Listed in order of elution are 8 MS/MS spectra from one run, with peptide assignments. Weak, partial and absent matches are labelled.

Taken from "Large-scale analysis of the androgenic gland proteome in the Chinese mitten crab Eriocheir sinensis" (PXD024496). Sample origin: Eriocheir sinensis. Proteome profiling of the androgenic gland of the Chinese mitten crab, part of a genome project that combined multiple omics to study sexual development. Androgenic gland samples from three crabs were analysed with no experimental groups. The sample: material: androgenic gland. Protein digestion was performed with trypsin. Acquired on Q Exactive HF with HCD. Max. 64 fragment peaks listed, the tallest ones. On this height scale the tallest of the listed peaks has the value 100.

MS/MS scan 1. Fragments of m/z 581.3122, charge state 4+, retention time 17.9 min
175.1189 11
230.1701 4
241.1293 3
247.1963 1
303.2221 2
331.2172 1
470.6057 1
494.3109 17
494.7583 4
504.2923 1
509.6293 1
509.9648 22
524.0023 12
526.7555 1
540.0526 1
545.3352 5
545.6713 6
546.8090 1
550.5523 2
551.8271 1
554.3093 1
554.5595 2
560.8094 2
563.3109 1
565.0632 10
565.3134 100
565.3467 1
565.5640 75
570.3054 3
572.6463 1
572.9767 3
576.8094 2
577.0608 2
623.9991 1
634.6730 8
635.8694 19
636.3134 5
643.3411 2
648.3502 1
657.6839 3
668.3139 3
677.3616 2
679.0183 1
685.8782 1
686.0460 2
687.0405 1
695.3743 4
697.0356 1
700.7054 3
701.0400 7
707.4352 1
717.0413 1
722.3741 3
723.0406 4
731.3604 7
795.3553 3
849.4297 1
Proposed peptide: (tmt)-TMM(ox)GETRPADSK(tmt)PGTIR
Posterior probability: 35%
Runners-up: (tmt)-TM(ox)MGETRPADSK(tmt)PGTIR, probability 30%
Fragment assignments, assuming the first:
y1 175.1189
whole tag 230.1701
a1 303.2221
b1 331.2172
y7++ 494.3109
y12+++ 509.9648
b7++ 526.7555
y8++ 551.8271
prec-CH4SO++++ 565.3134
prec-CH4SO++++ M+1 565.5640
prec-H2O++++ 576.8094
prec-NH3++++ 577.0608
y10++ 635.8694
b10++ 668.3139
b15+++ 679.0183
b5-CH4SO 731.3604
b5 795.3553

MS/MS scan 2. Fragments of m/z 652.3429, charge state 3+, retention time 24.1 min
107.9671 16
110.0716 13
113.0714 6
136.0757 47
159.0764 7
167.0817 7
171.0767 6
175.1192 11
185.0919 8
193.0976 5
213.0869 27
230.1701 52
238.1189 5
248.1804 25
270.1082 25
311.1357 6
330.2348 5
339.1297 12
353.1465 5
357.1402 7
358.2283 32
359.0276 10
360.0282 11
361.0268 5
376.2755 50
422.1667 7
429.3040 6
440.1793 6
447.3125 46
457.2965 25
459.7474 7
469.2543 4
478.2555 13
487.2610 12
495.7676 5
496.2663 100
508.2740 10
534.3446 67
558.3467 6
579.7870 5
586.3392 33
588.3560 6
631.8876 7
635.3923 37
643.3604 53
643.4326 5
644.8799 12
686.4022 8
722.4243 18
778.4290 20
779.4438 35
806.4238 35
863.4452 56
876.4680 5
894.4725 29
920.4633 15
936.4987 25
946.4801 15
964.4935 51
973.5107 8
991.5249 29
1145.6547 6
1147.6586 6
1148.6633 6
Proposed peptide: (tmt)-QVEGYGTPN(deam)GSTSAK(tmt)
Posterior probability: 99%
Runners-up: n/a
Mods: a TMT 6/10/11-plex tag on the N-terminus, deamidation on N9 and a TMT 6/10/11-plex tag on K15 | Bonds covered: 14 of 14
Fragment assignments:
immonium Y 136.0757
int(GT) 159.0764
int(PN(deam)-CO) 185.0919
int(PN(deam)) 213.0869
whole tag 230.1701
int(PN(deam)G) 270.1082
a1 330.2348
int(PN(deam)GS) 357.1402
b1 358.2283
y1 376.2755
a2 429.3040
y2 447.3125
b2 457.2965
y8-H2O++ 487.2610
y8++ 496.2663
y3 534.3446
a3 558.3467
b3 586.3392
y4 635.3923
b4 643.3604
y5 722.4243
a5 778.4290
y6 779.4438
b5 806.4238
b6 863.4452
y7-H2O 876.4680
y7 894.4725
a7 936.4987
b7-H2O 946.4801
b7 964.4935
y8-H2O 973.5107
y8 991.5249

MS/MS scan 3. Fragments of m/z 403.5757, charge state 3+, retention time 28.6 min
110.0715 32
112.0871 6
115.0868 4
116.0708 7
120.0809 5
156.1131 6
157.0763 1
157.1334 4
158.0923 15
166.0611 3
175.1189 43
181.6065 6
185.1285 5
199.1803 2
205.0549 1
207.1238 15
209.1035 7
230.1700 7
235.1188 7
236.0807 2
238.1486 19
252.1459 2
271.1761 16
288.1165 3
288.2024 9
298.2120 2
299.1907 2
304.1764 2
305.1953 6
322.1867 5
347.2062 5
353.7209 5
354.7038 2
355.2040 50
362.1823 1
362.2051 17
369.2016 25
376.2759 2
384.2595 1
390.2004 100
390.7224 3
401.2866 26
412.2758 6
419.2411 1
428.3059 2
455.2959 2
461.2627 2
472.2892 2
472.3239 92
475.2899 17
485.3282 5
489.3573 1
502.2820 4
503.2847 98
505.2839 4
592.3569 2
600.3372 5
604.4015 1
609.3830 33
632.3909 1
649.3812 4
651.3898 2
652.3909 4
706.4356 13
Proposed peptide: (tmt)-C(cam)LPHAILR
Posterior probability: 99%
Runners-up: n/a
Mods: a TMT 6/10/11-plex tag on the N-terminus and carbamidomethylation on C1 | Bonds covered: 7 of 7
Fragment assignments:
immonium H 110.0715
immonium R-NH3 112.0871
int(AI-CO) 157.1334
y1-NH3 158.0923
y1 175.1189
int(AI) 185.1285
int(PH-CO) 207.1238
int(HA) 209.1035
whole tag 230.1700
int(PH) 235.1188
y2-NH3 271.1761
y2 288.2024
int(AIL) 298.2120
y5++ 305.1953
int(HAI) 322.1867
y6++ 353.7209
a1 362.2051
b4++ 369.2016
y3-NH3 384.2595
b1 390.2004
y3 401.2866
int(LPHA) 419.2411
y4-NH3 455.2959
b6++ 461.2627
y4 472.3239
a2 475.2899
b2 503.2847
y5-NH3 592.3569
b3 600.3372
y5 609.3830
y6 706.4356

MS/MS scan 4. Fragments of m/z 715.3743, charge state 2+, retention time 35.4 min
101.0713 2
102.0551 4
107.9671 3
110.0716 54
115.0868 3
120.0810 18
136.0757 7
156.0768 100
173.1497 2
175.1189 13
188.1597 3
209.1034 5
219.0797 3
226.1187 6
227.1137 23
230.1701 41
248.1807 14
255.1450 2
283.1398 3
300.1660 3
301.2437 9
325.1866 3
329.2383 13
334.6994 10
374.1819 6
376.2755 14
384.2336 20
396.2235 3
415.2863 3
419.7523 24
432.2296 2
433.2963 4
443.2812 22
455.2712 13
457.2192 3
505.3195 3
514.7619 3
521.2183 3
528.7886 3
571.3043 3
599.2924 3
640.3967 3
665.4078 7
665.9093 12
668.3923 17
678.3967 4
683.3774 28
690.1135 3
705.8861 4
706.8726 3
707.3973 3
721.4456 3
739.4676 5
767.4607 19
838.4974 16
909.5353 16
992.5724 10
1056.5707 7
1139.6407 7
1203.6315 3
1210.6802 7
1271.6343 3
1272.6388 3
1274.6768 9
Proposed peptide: (tmt)-VNPQVAAM(ox)FAH
Posterior probability: 99%
Runners-up: n/a
Mods: a TMT 6/10/11-plex tag on the N-terminus and oxidation on M8 | Bonds covered: 9 of 10
Fragment assignments:
immonium Q 101.0713
immonium H 110.0716
immonium F 120.0810
y1 156.0768
y2-H2O 209.1034
int(AM(ox)) 219.0797
int(PQ) 226.1187
y2 227.1137
whole tag 230.1701
a1 301.2437
int(PQV) 325.1866
b1 329.2383
y3 374.1819
int(PQVA) 396.2235
a2 415.2863
b2 443.2812
y4-CH4SO 457.2192
y4 521.2183
y6-CH4SO 599.2924
a4 640.3967
b4 668.3923
prec-CH4SO++ 683.3774
a5 739.4676
b5 767.4607
b6 838.4974
b7 909.5353
b8-CH4SO 992.5724
b8 1056.5707
b9-CH4SO 1139.6407
b9 1203.6315
b10-CH4SO 1210.6802
b10 1274.6768

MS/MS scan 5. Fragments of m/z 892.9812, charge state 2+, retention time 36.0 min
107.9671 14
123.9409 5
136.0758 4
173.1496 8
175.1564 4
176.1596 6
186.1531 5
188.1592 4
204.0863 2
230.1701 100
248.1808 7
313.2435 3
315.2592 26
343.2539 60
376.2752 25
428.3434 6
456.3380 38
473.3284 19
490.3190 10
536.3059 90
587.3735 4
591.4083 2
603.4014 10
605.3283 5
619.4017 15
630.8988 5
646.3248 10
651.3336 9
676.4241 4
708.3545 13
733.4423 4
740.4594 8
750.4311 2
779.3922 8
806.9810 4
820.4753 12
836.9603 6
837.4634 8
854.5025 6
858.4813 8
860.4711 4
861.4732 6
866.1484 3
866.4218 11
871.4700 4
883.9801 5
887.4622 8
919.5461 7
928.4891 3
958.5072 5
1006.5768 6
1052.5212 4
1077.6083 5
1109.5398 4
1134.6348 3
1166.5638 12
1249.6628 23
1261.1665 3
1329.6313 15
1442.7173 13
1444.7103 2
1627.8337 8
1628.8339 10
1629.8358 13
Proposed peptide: (tmt)-IIYGGSVSAGN(deam)C(cam)K(tmt)
Posterior probability: 99%
Runners-up: n/a
Mods: a TMT 6/10/11-plex tag on the N-terminus, deamidation on N11, carbamidomethylation on C12 and a TMT 6/10/11-plex tag on K13 | Bonds covered: 12 of 12
Fragment assignments:
immonium Y 136.0758
whole tag 230.1701
a1 315.2592
b1 343.2539
y1 376.2752
a2 428.3434
b2 456.3380
y2 536.3059
a3 591.4083
b3 619.4017
y3 651.3336
b4 676.4241
y4 708.3545
b5 733.4423
y5 779.3922
b6 820.4753
y6 866.4218
prec-H2O++ 883.9801
b7 919.5461
b8 1006.5768
y8 1052.5212
b9 1077.6083
y9 1109.5398
b10 1134.6348
y10 1166.5638
b11 1249.6628
y11 1329.6313
y12 1442.7173

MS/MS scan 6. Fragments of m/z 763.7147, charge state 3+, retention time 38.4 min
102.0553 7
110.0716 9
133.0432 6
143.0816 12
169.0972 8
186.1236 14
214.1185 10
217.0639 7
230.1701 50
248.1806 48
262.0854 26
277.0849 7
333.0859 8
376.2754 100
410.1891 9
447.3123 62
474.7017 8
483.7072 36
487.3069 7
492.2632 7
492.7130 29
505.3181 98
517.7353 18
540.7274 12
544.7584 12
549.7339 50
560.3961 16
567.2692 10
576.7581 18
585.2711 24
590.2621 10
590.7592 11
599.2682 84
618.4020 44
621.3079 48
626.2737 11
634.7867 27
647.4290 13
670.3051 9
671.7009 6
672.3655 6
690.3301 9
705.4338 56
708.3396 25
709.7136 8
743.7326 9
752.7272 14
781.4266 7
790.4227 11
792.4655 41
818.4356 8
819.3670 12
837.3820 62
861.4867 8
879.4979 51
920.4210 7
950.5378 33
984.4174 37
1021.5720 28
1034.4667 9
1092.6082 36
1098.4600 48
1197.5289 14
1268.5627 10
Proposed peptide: (tmt)-DFESEM(ox)NVAAASSSLEK(tmt)
Posterior probability: 99%
Runners-up: n/a
Mods: a TMT 6/10/11-plex tag on the N-terminus, oxidation on M6 and a TMT 6/10/11-plex tag on K17 | Bonds covered: 15 of 16
Fragment assignments:
immonium E 102.0553
int(AA) 143.0816
int(NV-CO) 186.1236
int(NV) 214.1185
whole tag 230.1701
int(M(ox)N) 262.0854
int(EM(ox)) 277.0849
y1 376.2754
y2-H2O 487.3069
b2 492.2632
y2 505.3181
y3 618.4020
b3 621.3079
b4-H2O 690.3301
y4 705.4338
b4 708.3396
y5 792.4655
b5-H2O 819.3670
b5 837.3820
y6-H2O 861.4867
y6 879.4979
b6-CH4SO 920.4210
y7 950.5378
b6 984.4174
y8 1021.5720
b7-CH4SO 1034.4667
y9 1092.6082
b7 1098.4600
b8 1197.5289
b9 1268.5627

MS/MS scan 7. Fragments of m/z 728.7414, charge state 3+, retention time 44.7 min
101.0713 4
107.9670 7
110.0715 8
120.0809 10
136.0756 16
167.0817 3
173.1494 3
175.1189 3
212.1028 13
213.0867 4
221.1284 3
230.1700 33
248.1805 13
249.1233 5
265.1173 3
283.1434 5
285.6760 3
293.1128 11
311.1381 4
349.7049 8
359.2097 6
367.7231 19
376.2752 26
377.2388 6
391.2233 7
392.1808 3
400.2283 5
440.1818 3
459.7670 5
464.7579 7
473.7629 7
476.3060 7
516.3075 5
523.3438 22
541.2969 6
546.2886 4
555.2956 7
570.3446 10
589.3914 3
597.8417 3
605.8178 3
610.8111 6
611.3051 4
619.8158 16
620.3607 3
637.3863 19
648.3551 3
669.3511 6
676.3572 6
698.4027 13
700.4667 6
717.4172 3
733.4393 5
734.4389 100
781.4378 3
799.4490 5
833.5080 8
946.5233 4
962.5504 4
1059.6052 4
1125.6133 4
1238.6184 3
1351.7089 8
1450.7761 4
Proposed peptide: IPDK(tmt)QTFYEVPNFK(tmt)
Posterior probability: 99%
Runners-up: n/a
Mods: a TMT 6/10/11-plex tag on K4 and a TMT 6/10/11-plex tag on K14 | Bonds covered: 7 of 13
Fragment assignments:
immonium Q 101.0713
immonium F 120.0809
immonium Y 136.0756
int(PN) 212.1028
int(PD) 213.0867
int(TF-CO) 221.1284
whole tag 230.1700
int(TF) 249.1233
int(YE-CO) 265.1173
int(FY-CO) 283.1434
int(YE) 293.1128
int(FY) 311.1381
y4-NH3++ 359.2097
y4++ 367.7231
y1 376.2752
int(YEV) 392.1808
int(FYE) 440.1818
y2 523.3438
int(PDK(tmt)) 570.3446
y3-NH3 620.3607
y3 637.3863
b9++ 676.3572
int(PDK(tmt)Q) 698.4027
y4-NH3 717.4172
y4 734.4389
int(PDK(tmt)QT) 799.4490
y5 833.5080
int(PDK(tmt)QTF) 946.5233
y6 962.5504
b7 1059.6052
y7 1125.6133
b9 1351.7089
b10 1450.7761

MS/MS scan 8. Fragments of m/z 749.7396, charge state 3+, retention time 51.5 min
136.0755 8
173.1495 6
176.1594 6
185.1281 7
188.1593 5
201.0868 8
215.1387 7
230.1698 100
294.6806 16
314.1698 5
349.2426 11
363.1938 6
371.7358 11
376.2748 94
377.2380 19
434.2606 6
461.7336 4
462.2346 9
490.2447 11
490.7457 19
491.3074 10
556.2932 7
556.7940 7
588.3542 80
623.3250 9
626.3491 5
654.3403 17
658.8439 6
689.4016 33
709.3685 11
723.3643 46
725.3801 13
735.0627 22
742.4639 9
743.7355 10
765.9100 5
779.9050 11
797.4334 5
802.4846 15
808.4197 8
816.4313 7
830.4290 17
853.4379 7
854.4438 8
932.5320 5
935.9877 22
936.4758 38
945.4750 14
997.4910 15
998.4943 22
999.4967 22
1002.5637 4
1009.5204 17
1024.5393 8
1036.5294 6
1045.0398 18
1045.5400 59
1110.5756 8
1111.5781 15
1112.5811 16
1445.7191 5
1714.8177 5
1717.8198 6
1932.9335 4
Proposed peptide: (tmt)-FGGYAQSGLLAEITPDK(tmt) and a sodium ion in place of a proton (+21.982 Da), position not fixed by the fragments
Posterior probability: 90%
Runners-up: n/a
Fragment assignments:
immonium Y 136.0755
int(LA) 185.1281
int(IT) 215.1387
whole tag 230.1698
y3++ 294.6806
a1 349.2426
y1 376.2748
b1 377.2380
b2 434.2606
y3 588.3542
a4 626.3491
b4 654.3403
y4 689.4016
b5 725.3801
prec-H2O+++ 743.7355
y13++ 797.4334
y5 802.4846
b6 853.4379
b6 M+1 854.4438
y16++ 935.9877
y6-NH3 936.4758
b8 997.4910
y7 1024.5393
b9 1110.5756
b12 1445.7191